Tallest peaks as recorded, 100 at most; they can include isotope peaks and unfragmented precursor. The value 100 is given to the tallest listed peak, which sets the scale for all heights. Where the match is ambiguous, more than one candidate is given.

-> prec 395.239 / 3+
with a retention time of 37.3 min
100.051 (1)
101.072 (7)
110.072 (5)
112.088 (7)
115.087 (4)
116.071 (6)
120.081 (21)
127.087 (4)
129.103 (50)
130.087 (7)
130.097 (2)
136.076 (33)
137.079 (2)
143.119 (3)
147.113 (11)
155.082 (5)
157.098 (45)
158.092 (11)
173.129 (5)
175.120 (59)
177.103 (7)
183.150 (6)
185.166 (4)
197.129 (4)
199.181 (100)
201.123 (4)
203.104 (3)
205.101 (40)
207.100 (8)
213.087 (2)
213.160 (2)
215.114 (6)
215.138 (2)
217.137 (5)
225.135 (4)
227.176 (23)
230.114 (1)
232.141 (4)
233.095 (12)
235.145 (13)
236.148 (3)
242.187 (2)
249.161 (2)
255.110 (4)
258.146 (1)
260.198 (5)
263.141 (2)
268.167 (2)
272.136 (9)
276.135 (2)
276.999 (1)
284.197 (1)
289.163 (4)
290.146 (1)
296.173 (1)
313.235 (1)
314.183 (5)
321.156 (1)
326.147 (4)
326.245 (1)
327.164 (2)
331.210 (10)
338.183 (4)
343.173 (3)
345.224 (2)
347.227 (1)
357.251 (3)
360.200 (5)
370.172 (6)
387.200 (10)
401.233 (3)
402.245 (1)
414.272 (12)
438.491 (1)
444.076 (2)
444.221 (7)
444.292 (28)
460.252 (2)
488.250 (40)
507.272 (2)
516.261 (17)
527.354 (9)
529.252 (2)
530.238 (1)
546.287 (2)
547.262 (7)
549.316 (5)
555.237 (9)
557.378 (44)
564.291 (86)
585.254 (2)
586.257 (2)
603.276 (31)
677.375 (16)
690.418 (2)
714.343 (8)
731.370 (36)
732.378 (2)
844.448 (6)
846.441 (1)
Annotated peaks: 175.120: y(1), 290.146: y(2), 387.200: y(3), 488.250: y(4), 603.276: y(5), 731.370: y(6), 844.448: y(7), 227.176: b(2), 158.092: y(1)-NH3, 272.136: y(2)-H2O, 370.172: y(3)-NH3, 714.343: y(6)-NH3, 199.181: a(2), 112.088: Imm-R-NH3, 732.378: y(6) 13C
Possible sequences: {"LLLIKDTPDR": "90%"}
Chemical formula: C53H94N14O16; Calculated mass: 1182.6972 Da; Explained intensity: 34%; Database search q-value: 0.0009; Observed mass: 1182.695 Da

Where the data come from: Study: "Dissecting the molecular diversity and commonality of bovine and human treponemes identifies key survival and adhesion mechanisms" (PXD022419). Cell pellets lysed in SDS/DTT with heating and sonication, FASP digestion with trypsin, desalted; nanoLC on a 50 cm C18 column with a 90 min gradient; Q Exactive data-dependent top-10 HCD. The sample: material: cell pellet. Proteolysis: trypsin. Data acquired on Q Exactive.